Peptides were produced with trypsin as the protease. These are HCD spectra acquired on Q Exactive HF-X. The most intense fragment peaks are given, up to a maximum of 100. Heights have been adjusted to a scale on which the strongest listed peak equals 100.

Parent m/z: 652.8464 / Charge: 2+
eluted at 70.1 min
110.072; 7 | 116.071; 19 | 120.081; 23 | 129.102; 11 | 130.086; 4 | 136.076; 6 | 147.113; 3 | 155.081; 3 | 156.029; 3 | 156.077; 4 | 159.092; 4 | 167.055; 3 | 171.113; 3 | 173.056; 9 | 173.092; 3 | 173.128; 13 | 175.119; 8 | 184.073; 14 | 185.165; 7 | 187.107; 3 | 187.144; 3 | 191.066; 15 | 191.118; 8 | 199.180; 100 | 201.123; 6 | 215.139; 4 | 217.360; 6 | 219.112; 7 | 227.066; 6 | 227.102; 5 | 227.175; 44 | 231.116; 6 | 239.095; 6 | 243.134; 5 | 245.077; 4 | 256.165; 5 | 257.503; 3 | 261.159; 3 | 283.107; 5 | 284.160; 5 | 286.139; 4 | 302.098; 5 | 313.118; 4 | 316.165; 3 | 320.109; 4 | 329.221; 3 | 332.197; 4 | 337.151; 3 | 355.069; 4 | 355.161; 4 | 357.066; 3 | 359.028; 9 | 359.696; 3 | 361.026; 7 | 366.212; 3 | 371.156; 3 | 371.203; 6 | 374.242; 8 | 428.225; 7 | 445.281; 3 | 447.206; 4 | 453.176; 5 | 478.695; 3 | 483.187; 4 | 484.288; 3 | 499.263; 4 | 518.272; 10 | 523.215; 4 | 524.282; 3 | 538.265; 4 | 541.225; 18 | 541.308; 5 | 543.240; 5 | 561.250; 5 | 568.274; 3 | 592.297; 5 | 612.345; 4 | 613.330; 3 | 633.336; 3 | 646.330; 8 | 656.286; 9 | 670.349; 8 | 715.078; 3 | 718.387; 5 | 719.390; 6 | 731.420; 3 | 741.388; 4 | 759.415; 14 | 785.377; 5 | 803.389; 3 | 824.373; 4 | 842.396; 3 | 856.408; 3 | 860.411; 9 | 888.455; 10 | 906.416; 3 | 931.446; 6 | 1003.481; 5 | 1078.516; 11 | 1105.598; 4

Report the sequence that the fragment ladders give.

Neutral precursor mass: 1303.678 Da, from m/z 652.8464 at charge 2+.

The y ladder begins at 19.018 (water plus a proton) and is read from the C-terminus:
y2 191.066: +172.048 = maybe D + G; order not shown
y3 320.109: +129.043 = E
y5 561.250: +241.141 = maybe L/I + Q; order not shown
y 803.389: +242.139 = maybe E + L/I, or K + N; order not shown
y 860.411: +57.022 = G
y 931.446: +71.035 = A
y 1078.516: +147.070 = F
Between the last y ion and the whole peptide (MH+): 226.17 = possibly L/I + L/I

b-ion ladder, read starting at the N-terminus, from a single proton (1.007):
b2 227.175: +226.168 = possibly L/I + L/I
b3 374.242: +147.067 = F
b4 445.281: +71.039 = A

Result: [gap 226.168]FAG[gap 242.139][gap 241.141]E[gap 172.048], incomplete where a mass is shown.

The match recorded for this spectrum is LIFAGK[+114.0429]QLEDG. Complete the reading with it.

Gap 226.168 -> LI (226.168)
Gap 242.139 -> K[+114.0429] (242.138)
Gap 241.141 -> QL (241.143)
Gap 172.048 -> DG (172.048)
The peptide's calculated mass is 1303.677 Da.

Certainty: almost certain
Peak assignments:
* 191.066 = y2
* 320.109 = y3
* 561.250 = y5
* 803.389 = y6
* 860.411 = y7
* 931.446 = y8
* 1078.516 = y9
* 227.175 = b2
* 374.242 = b3
* 445.281 = b4
* 173.056 = y2-H2O
* 302.098 = y3-H2O
* 543.240 = y5-H2O
* 785.377 = y6-H2O
* 842.396 = y7-H2O
* 484.288 = b5-H2O
* 199.180 = a2
* 332.197 = int(IFA)
* 371.203 = int(AGK[+114.0429])
* 428.225 = int(GK[+114.0429]Q)
* 499.263 = int(AGK[+114.0429]Q)
* 518.272 = int(FAGK[+114.0429])
* 541.308 = int(GK[+114.0429]QL)
* 613.330 = int(K[+114.0429]QLE)
* 120.081 = F immonium